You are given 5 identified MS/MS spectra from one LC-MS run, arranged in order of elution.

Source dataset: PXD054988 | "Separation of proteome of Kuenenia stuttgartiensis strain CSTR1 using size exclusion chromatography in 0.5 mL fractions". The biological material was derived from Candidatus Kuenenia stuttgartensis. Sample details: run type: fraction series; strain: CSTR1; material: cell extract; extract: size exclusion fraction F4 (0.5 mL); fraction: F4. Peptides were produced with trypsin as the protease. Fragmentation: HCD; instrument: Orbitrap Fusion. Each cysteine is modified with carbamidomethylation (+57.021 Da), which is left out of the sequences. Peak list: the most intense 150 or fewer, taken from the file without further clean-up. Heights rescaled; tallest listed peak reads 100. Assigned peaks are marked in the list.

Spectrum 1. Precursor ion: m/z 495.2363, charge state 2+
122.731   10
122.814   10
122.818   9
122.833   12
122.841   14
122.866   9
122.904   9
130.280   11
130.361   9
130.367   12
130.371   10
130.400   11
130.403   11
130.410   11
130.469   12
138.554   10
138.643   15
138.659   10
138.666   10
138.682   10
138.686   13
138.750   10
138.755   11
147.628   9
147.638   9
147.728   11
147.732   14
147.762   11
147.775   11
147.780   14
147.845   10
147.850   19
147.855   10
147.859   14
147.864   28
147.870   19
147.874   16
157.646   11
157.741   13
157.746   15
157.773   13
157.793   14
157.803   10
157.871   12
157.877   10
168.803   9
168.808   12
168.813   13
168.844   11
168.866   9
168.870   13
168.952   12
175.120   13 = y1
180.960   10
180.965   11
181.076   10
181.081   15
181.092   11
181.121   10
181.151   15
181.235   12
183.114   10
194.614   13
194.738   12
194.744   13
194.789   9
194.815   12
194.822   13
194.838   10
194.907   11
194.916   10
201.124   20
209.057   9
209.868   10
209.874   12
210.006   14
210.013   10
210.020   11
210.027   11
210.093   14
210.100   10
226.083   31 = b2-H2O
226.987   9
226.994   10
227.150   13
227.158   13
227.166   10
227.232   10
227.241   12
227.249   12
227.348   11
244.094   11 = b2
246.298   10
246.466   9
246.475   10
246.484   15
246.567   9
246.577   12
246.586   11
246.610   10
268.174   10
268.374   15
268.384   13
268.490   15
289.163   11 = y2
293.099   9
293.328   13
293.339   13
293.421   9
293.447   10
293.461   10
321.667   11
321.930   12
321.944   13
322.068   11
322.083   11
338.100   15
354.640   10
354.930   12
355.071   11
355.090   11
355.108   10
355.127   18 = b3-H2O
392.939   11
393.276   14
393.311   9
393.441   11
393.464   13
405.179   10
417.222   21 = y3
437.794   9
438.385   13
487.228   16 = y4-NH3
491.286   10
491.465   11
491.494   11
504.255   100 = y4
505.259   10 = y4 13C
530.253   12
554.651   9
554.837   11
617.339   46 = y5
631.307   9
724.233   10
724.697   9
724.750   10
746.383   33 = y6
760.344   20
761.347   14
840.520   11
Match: ENELSQNR
Certainty: secure, 99%

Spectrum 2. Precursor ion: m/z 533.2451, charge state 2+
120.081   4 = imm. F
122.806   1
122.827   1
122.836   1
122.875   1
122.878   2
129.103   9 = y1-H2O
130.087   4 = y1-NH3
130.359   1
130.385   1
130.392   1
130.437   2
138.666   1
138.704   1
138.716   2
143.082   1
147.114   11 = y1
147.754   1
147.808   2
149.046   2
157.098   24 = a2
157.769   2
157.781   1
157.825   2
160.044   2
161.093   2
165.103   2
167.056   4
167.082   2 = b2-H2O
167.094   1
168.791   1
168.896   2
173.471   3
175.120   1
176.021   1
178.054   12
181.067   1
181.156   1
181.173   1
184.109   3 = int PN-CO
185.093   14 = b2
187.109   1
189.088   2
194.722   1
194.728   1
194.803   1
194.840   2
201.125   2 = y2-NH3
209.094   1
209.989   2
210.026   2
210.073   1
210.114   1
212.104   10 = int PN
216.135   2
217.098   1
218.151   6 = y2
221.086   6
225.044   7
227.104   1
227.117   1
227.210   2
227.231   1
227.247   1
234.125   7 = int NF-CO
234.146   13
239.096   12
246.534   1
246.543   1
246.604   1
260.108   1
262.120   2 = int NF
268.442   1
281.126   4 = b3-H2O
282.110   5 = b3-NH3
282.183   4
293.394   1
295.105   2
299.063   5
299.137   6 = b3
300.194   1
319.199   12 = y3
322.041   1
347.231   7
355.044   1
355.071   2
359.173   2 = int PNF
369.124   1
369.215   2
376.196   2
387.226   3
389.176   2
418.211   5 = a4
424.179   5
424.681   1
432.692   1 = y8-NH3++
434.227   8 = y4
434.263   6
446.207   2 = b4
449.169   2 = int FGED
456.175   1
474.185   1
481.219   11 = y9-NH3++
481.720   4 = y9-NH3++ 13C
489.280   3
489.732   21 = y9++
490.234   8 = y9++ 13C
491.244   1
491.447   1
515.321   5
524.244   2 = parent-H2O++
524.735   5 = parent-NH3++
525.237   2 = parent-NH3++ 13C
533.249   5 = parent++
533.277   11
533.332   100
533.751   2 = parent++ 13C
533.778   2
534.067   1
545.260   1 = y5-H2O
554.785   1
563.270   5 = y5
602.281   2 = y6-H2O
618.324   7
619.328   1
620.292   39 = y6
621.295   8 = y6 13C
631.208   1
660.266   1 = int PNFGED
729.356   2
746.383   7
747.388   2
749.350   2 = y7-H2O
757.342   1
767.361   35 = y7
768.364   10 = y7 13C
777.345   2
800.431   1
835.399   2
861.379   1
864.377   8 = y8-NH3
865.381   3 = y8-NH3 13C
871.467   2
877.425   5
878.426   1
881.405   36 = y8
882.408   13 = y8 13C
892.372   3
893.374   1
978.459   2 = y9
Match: SPNFGEDTAK
Certainty: secure, 99%

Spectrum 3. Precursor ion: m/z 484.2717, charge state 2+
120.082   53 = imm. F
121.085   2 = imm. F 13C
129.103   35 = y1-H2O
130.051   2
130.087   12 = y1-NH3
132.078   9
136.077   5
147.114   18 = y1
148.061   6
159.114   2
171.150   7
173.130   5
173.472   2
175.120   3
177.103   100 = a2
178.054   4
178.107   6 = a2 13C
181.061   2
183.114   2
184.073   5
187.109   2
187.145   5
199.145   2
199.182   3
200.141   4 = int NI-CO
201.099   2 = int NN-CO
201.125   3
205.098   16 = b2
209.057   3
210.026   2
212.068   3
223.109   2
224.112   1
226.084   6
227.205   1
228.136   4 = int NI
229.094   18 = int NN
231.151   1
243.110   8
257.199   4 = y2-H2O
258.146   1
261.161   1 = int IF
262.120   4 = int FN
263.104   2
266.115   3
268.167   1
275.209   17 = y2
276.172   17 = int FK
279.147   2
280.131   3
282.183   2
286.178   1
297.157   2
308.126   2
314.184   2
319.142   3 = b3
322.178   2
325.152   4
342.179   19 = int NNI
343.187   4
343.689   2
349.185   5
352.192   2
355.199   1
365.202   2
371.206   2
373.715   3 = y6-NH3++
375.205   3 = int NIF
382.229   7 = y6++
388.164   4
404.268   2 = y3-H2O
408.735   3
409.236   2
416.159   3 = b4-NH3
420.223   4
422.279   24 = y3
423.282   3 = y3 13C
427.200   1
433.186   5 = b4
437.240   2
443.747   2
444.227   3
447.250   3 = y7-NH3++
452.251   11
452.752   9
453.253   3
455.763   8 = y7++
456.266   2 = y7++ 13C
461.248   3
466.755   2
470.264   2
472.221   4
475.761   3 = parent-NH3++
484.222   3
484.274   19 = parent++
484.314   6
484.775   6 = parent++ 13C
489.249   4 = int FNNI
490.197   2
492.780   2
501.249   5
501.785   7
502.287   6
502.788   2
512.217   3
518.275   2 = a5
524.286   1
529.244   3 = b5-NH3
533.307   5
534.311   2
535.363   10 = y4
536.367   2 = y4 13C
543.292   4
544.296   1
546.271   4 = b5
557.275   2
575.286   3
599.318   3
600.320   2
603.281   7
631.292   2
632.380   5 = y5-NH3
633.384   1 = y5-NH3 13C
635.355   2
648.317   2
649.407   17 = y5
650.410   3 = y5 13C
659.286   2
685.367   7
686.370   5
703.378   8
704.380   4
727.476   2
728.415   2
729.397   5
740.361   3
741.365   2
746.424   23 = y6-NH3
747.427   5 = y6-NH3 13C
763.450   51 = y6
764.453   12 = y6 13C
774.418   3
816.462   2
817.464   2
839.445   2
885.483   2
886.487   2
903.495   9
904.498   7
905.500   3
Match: GFNNIFKK
Certainty: secure, 99%

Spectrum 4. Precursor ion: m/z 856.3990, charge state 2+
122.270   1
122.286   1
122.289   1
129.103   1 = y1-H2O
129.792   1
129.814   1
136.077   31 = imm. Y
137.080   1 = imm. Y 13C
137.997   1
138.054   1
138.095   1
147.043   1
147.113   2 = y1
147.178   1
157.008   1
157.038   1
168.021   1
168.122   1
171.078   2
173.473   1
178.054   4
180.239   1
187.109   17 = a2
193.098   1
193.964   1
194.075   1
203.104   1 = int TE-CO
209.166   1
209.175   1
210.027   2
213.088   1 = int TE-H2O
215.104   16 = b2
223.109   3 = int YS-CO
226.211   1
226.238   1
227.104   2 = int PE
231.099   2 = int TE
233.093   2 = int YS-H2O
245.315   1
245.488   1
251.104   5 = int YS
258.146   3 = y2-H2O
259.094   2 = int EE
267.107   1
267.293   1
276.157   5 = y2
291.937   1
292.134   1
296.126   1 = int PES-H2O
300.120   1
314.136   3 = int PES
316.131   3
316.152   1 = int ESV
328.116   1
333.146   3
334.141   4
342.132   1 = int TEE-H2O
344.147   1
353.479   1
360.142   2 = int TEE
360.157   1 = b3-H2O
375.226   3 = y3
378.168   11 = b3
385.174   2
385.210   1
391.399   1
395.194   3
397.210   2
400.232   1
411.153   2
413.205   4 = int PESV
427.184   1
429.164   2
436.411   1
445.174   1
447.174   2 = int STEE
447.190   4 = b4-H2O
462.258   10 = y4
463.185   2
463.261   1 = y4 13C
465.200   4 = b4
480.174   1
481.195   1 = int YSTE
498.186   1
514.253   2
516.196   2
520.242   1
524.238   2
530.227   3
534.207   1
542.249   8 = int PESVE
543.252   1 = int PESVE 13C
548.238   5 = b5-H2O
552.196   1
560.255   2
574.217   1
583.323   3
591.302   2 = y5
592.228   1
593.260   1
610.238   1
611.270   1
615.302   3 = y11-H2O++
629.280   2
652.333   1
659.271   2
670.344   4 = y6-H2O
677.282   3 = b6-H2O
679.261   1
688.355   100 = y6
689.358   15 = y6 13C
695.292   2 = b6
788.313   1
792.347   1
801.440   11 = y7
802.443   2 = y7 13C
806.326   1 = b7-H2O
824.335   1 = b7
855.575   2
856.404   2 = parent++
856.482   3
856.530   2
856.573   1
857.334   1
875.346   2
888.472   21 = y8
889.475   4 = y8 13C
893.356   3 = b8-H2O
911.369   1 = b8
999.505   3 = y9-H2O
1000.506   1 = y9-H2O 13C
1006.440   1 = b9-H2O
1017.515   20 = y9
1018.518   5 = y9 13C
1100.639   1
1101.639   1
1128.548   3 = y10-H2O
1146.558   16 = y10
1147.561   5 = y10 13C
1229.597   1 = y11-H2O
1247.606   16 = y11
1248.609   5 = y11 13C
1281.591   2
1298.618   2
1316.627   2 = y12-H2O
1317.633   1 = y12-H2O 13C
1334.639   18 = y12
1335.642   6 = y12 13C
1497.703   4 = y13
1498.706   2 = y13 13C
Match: DVYSTEESIPESVEK
Certainty: secure, 99%

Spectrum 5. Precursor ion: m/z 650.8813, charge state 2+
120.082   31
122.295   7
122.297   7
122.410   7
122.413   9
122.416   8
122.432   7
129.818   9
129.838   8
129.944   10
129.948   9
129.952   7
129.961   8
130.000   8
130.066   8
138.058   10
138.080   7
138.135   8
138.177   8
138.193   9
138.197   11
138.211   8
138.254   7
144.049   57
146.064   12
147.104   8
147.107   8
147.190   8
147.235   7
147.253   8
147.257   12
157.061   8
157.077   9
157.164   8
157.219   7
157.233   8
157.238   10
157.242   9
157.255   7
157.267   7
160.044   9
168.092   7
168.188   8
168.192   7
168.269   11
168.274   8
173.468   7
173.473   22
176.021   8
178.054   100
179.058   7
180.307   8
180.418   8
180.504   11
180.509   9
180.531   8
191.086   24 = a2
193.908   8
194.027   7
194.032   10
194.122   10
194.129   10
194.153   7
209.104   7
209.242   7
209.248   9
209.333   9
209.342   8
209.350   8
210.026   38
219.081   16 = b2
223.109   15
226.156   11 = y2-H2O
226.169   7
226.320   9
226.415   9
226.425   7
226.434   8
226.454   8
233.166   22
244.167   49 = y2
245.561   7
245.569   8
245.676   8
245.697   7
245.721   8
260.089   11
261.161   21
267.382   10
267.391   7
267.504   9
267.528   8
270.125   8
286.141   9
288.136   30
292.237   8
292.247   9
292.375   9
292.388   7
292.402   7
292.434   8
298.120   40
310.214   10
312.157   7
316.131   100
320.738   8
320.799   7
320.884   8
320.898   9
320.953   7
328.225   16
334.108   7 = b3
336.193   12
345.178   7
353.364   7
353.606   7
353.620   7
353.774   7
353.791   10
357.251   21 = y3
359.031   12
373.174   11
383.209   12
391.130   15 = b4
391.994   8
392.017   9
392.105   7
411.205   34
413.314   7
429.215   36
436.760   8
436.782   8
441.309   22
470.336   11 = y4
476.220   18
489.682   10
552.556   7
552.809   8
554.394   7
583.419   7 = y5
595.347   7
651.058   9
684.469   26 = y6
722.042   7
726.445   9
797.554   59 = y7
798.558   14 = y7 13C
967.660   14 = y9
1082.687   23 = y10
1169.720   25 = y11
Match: MSDGILTIILPK
Certainty: secure, 99%